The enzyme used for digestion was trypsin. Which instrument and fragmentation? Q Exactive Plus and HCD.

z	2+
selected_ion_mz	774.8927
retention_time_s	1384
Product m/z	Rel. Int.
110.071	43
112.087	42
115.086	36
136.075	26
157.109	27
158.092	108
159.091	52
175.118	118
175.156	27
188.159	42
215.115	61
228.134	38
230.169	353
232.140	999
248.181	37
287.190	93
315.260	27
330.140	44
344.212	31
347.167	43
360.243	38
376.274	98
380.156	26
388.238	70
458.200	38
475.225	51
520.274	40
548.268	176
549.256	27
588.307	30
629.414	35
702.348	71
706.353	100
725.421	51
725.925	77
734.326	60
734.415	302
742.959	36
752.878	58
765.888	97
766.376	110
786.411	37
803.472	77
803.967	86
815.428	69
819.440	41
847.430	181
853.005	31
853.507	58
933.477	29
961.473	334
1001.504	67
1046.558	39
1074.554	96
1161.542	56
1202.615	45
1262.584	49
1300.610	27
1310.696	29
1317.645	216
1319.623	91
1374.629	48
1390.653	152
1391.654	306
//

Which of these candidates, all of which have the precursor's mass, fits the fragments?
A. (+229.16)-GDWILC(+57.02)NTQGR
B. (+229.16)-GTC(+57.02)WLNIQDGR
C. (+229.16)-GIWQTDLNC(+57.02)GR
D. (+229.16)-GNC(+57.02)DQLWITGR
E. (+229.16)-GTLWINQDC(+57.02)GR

Candidate B. Ion types: b and y; matched: 7 for A, 18 for B, 6 for C, 5 for D and 7 for E.

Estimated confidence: secure
Explained peaks: immonium R-NH3 (112.087); y1-H2O+ (157.109); y1-NH3+ (158.092); immonium W (159.091); y1+ (175.118); y2-NH3+ (215.115); internal-LN (228.134); intact tag (230.169); y2+ (232.140); b1+ (287.190); y3-NH3+ (330.140); y3+ (347.167); a2+ (360.243); b2+ (388.238); y4-NH3+ (458.200); y4+ (475.225); a3+ (520.274); b3+ (548.268); y5+ (588.307); y6+ (702.348); prec-H2O++ (765.888); prec-NH3++ (766.376); y7+ (815.428); a5+ (819.440); b5+ (847.430); a6+ (933.477); b6+ (961.473); y8+ (1001.504); a7+ (1046.558); b7+ (1074.554); y9+ (1161.542); b8+ (1202.615); y10+ (1262.584); b9-NH3+ (1300.610); b9+ (1317.645)